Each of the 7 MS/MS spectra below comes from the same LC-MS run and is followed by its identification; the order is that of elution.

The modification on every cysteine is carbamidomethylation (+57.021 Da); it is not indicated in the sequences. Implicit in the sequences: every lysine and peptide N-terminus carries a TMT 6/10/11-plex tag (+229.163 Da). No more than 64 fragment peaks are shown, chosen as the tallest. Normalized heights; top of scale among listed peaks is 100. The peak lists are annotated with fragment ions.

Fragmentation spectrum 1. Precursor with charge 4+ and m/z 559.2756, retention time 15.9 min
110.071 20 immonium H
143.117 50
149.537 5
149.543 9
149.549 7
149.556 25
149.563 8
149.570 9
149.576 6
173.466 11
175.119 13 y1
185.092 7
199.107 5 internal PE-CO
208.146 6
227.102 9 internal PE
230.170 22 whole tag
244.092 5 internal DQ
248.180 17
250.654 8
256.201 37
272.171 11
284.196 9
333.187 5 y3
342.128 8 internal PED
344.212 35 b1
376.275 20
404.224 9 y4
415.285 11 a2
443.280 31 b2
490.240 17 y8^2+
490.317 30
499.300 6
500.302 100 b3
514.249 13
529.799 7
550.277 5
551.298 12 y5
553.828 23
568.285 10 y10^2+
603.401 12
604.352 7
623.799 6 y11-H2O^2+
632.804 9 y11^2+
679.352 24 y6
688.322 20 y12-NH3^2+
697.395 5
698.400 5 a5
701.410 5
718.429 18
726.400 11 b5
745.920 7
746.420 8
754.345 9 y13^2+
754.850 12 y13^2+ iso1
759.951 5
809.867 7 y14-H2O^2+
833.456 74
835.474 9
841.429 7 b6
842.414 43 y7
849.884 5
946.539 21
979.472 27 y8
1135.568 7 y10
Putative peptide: NVGPEDQEGVHYQFAGTR selected as M+1 (0.99)

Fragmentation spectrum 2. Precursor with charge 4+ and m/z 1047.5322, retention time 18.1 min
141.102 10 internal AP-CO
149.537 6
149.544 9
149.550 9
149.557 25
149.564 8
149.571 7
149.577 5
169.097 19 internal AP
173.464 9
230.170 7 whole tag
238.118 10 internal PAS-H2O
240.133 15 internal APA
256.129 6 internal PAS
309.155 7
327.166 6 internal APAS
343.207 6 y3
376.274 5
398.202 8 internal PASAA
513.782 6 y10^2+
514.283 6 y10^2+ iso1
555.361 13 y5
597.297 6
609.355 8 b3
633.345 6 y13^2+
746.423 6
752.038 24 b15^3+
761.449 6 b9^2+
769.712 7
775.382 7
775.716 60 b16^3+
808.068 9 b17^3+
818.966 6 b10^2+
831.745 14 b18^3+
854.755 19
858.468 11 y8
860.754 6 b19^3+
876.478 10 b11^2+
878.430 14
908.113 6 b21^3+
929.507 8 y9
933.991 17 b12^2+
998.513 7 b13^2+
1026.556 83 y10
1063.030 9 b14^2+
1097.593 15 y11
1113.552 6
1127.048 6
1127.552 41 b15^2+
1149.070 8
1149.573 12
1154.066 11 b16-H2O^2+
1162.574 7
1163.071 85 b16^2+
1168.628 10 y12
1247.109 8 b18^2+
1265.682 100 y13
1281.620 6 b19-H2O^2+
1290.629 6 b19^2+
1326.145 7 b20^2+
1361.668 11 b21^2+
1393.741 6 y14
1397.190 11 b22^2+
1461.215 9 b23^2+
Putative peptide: LHEHFASIKDDDEEEAPASAAAQPAAPATSDIVAPR selected as M+1 (0.99)

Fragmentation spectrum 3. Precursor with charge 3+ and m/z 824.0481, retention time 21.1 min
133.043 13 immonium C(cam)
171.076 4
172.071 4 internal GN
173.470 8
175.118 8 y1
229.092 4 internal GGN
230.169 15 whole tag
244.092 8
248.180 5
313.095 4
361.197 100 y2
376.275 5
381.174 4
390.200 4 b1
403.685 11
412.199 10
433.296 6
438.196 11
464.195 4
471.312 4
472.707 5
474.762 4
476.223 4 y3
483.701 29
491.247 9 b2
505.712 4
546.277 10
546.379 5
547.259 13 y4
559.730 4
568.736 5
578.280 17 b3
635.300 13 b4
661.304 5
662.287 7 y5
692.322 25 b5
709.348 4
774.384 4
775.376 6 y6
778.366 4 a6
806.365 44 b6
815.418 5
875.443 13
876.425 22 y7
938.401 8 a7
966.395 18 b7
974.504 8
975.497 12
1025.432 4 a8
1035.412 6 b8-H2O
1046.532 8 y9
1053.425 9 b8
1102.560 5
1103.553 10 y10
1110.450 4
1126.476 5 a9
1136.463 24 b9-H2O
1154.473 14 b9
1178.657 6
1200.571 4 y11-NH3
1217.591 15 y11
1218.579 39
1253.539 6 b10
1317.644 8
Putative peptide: CTSGGNCSTVNGAVTIDAN[Deamidated]WR (0.98)

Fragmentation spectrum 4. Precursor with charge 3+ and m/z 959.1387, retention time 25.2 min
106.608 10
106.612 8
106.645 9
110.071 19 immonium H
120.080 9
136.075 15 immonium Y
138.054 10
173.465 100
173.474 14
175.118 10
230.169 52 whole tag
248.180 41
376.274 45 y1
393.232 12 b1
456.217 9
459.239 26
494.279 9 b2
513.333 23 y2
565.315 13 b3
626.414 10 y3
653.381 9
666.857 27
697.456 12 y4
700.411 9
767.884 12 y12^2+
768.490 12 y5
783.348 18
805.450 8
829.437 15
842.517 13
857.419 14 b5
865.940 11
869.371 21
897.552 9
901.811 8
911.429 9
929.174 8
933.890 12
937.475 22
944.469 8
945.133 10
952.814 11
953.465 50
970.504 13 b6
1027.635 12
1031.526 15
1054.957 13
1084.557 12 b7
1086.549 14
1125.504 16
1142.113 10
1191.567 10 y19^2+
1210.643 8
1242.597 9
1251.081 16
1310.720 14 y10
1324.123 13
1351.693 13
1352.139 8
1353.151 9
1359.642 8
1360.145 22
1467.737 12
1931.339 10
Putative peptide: YTAYELNQESDGDEIQAALHK with a sodium ion in place of a proton (+21.982 Da); the site is not settled (0.90)

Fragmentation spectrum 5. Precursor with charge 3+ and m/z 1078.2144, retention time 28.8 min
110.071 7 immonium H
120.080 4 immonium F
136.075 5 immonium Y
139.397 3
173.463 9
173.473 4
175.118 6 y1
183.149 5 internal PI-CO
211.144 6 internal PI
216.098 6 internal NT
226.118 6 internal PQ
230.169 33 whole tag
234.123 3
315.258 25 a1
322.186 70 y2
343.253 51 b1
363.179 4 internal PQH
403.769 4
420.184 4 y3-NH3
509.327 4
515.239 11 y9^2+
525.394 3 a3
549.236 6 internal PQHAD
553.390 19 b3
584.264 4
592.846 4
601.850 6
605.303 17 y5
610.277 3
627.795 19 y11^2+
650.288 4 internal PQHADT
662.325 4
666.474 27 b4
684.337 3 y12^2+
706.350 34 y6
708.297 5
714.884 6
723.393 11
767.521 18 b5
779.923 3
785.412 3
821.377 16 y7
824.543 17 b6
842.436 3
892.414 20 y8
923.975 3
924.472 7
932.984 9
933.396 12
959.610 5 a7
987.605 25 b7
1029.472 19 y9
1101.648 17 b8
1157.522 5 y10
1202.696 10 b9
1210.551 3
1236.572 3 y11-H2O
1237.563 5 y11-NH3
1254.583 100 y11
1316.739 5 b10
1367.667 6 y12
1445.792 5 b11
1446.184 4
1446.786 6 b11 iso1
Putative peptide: IPIITGYNTNEGTNFIPQHADTPADFR selected as M+1 (0.99)

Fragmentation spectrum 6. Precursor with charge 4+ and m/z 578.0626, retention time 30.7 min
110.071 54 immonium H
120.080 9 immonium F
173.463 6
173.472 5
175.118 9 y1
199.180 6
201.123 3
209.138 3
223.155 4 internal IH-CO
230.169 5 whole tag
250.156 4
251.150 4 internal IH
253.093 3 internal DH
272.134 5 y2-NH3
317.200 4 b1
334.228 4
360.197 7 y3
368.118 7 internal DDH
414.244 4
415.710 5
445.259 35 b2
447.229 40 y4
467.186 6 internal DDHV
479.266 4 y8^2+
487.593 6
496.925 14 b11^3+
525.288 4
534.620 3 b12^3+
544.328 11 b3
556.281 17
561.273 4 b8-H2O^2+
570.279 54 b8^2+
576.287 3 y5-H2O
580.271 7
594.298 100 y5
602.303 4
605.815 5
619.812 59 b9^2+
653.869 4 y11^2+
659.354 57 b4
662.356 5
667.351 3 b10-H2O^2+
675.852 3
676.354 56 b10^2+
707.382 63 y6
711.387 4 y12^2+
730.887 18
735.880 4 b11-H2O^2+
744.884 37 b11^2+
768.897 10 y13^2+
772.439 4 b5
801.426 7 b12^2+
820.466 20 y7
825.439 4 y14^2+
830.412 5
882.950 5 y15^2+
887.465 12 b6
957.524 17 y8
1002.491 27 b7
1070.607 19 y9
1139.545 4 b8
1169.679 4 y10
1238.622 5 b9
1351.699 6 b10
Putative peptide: SQVDIDDHVIHLLFSANR selected as M+1 (0.99)

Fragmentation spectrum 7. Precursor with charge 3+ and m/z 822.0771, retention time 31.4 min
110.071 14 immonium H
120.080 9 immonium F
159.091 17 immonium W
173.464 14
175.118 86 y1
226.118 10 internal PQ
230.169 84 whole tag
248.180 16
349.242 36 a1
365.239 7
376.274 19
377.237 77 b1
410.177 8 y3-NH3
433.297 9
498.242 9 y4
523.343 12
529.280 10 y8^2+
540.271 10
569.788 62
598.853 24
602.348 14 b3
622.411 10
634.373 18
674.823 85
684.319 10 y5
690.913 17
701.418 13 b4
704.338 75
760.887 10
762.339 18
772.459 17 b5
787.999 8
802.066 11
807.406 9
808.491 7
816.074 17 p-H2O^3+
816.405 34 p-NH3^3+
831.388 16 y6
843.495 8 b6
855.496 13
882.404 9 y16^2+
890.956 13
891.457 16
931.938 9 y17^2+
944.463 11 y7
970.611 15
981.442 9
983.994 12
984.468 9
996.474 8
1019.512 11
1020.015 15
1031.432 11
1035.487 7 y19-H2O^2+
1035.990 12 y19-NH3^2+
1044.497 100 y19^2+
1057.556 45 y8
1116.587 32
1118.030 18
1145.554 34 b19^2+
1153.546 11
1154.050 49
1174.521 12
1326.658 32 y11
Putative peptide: FPQVAATGDGPDIIFWAHDR plus a sodium ion in place of a proton (+21.982 Da), site not determined (0.90)

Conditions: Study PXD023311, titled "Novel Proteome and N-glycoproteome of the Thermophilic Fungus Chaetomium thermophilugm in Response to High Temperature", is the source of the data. Sample from Thermochaetoides thermophila. The sample: strain: CGMCC 3.17990; material: mycelium; medium: CCM medium; time: 3 days growth; temperature: 30, 50 and 55 °C mixed in one TMT set; fraction: 7. Proteins were cut into peptides with trypsin. Mass spectrometer Q Exactive Plus, fragmentation HCD.